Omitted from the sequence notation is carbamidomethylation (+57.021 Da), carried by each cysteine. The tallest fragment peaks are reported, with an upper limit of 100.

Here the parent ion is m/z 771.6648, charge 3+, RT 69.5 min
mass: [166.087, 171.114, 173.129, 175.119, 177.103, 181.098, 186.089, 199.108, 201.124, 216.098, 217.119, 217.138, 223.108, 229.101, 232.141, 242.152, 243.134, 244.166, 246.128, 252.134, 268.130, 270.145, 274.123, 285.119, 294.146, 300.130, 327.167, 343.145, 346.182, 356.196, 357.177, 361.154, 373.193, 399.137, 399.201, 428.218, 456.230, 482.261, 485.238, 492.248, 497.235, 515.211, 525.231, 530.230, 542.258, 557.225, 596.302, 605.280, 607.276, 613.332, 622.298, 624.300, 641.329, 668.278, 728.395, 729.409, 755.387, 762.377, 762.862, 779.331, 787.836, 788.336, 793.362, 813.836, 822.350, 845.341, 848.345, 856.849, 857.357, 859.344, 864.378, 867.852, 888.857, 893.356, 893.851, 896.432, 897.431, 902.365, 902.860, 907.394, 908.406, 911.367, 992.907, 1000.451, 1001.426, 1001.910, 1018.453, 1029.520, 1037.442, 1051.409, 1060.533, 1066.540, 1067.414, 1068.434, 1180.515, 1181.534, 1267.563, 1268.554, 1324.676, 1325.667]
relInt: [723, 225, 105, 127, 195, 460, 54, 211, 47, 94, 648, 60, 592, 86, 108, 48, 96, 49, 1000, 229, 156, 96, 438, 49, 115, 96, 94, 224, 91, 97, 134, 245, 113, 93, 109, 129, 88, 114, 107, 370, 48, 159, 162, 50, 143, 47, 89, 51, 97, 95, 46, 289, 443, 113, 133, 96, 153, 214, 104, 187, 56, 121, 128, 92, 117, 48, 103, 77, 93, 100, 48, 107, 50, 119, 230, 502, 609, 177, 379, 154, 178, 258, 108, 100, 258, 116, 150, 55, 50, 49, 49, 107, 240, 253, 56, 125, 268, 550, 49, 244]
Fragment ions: [(166.087, "y1"), (223.108, "y2"), (294.146, "y3"), (492.248, "y5"), (622.298, "b5"), (1018.453, "b8"), (787.836, "b13++"), (867.852, "b14++"), (911.367, "b15++"), (1051.409, "y10-H2O"), (864.378, "b7-NH3"), (1000.451, "b8-H2O"), (1001.426, "b8-NH3"), (779.331, "b13-NH3++"), (859.344, "b14-NH3++"), (902.365, "b15-H2O++"), (902.860, "b15-NH3++"), (1001.910, "b17-NH3++"), (252.134, "internal-PTA-H2O"), (270.145, "internal-PTA"), (327.167, "internal-PTAG"), (357.177, "internal-SPTA"), (373.193, "internal-ICV"), (557.225, "internal-PEQSD")]
Candidate: QQDHICVHPEQSDCSPTAGF 0.90
Modified residues: only the fixed ones | Matched intensity: 26% | Source protein: Chitin-binding type-2 domain-containing protein (NEMVEDRAFT_v1g198703, A7RL58) | Location: 62-81 | Protein's organism: Nematostella vectensis

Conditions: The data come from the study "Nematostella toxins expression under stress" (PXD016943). Organism(s): Nematostella vectensis. The sample: material: whole polyps (3 females pooled); strain: North Carolina population; treatment: control (20 °C, normal conditions). The proteins were cleaved with trypsin. Which instrument and fragmentation? Q Exactive and HCD.